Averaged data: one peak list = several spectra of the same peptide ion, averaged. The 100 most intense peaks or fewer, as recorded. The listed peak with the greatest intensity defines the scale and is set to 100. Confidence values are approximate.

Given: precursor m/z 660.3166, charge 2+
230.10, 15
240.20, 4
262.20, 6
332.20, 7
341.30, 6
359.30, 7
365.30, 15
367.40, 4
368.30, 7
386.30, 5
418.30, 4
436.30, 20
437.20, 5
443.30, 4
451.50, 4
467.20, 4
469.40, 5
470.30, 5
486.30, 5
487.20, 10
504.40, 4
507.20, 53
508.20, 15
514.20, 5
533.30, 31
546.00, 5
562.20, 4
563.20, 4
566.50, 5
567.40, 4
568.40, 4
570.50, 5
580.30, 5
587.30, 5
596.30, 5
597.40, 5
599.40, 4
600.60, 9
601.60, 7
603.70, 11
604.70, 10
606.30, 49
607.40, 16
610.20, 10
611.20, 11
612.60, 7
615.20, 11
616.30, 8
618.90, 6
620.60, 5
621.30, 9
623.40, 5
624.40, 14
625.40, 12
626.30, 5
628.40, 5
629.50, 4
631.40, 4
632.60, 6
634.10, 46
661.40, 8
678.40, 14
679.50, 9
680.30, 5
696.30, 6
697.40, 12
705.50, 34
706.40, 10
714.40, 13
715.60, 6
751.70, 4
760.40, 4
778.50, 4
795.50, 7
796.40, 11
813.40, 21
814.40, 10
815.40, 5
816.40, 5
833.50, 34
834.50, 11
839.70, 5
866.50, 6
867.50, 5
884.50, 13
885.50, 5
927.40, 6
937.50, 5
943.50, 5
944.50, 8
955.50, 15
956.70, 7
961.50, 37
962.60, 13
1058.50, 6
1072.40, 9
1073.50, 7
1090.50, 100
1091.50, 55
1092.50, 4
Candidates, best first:
#1 TQEQQVVAACDK [almost certain]
Modifications: none
Theoretical neutral mass: 1318.6187 Da
Share of listed intensity explained: 60%
Backbone bonds with an ion: 9 of 11
Source protein: Transaldolase A (talA, P0A867)
Residues whose order the peaks leave open: T1-Q2, D11-K12
Explained peaks:
  230.10 b2
  262.20 y2
  359.30 b3
  365.30 y3
  436.30 y4
  437.20 y4 iso1
  487.20 b4
  507.20 y5
  508.20 y5 iso1
  587.30 a5
  606.30 y6
  607.40 y6 iso1
  615.20 b5
  696.30 b6-H2O
  697.40 b6-NH3
  705.50 y7
  706.40 y7 iso1
  714.40 b6
  715.60 b6 iso1
  795.50 b7-H2O
  796.40 b7-NH3
  813.40 b7
  814.40 b7 iso1
  833.50 y8
  834.50 y8 iso1
  866.50 b8-H2O
  884.50 b8
  885.50 b8 iso1
  937.50 b9-H2O
  943.50 y9-H2O
  944.50 y9-NH3
  955.50 b9
  961.50 y9
  962.60 y9 iso1
  1058.50 b10
  1090.50 y10
  1091.50 y10 iso1

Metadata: The analysed material came from Escherichia coli. The fragments were produced by CID. Fragment m/z values are accurate only to about 0.5.